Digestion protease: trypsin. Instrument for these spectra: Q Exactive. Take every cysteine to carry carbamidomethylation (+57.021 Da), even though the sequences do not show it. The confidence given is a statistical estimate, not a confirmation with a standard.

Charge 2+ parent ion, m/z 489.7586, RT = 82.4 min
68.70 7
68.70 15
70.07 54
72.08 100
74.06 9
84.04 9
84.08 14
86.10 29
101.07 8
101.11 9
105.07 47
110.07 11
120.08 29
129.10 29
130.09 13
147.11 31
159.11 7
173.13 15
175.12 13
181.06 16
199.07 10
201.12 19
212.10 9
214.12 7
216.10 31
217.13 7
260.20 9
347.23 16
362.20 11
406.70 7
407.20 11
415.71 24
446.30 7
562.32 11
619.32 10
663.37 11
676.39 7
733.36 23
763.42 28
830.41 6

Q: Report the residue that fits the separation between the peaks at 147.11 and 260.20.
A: A gap of 113.09 fits leucine or isoleucine (L/I), residue mass 113.08.

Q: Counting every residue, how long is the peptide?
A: It has 9 residues.

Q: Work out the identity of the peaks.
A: imm(V) (72.08); b_2 (216.10); y_1 (147.11); imm(L/I) (86.10); y_1-18 (129.10); y_7 (763.42); y_3 (347.23); imm(K-17) (84.08); y_1-17 (130.09); b_2-17 (199.07); imm(E-18) (84.04); y_2 (260.20); imm(K) (101.11); imm(T) (74.06); imm(Q) (101.07); y_4 (446.30); y_6 (676.39)

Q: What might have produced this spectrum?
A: SQSTEVSIK
Assignment confidence: 0.99

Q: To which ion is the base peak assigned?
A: The peak at m/z 72.08 belongs to imm(V), i.e. the immonium ion of valine.

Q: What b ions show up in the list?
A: b2.

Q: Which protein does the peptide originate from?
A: Si:dkeyp-77h1.4 (si:dkeyp-77h1.4, A0ACD6B6G4), residues 394 to 402.